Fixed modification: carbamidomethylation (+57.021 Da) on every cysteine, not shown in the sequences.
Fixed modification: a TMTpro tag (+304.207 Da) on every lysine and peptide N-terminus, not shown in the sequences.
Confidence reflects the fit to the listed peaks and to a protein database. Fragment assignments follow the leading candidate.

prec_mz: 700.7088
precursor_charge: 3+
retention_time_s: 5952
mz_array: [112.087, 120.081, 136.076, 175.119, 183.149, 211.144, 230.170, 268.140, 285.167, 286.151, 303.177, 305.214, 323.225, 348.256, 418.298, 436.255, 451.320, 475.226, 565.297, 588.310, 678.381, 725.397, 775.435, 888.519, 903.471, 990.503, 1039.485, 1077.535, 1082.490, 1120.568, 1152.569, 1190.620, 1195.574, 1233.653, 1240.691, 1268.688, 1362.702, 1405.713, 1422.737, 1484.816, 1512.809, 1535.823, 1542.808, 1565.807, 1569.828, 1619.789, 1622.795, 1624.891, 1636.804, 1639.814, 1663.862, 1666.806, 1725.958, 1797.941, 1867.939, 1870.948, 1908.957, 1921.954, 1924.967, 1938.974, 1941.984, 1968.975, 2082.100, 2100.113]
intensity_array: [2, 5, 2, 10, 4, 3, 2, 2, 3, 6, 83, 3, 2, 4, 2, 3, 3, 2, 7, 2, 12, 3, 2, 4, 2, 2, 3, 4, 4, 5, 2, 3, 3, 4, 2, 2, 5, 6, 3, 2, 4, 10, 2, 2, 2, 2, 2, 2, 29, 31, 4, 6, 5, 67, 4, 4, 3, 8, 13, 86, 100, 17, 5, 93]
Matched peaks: nothing assigned
Proposed sequence: none found

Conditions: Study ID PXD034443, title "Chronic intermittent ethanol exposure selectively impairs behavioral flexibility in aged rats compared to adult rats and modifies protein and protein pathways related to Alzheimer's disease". The sample under study is from Rattus norvegicus. Recorded for this sample: material: hippocampus; time: aged (70 weeks old at start); tmt mix: ethanol gavage and water gavage rats; fraction: 14. The digest was prepared with trypsin. The mass spectrometer used for acquisition was Q Exactive HF.